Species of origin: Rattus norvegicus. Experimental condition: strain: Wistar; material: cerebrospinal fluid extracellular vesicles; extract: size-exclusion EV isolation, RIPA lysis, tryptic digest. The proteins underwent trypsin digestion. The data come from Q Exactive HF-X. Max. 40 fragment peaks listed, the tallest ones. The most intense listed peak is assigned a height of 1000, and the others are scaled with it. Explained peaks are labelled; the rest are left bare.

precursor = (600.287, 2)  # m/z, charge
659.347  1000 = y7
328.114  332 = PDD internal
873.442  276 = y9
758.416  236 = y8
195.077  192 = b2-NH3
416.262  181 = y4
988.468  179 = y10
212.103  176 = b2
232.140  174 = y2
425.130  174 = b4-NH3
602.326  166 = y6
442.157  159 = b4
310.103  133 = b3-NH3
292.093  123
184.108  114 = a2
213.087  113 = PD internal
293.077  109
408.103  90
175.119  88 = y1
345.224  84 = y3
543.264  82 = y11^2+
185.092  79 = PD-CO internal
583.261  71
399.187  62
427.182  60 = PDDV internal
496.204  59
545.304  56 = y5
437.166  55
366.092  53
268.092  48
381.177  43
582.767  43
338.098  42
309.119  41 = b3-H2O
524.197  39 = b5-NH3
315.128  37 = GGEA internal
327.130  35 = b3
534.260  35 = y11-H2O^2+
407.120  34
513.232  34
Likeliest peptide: NPDDVGGEALGR
Match probability: 0.99
Modified residues: none | Bond coverage: 11 of 11 | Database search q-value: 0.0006 | Precursor neutral mass: 1198.559 Da | Peptide ends: one end was not made by the enzyme | Residues the ladder does not order: none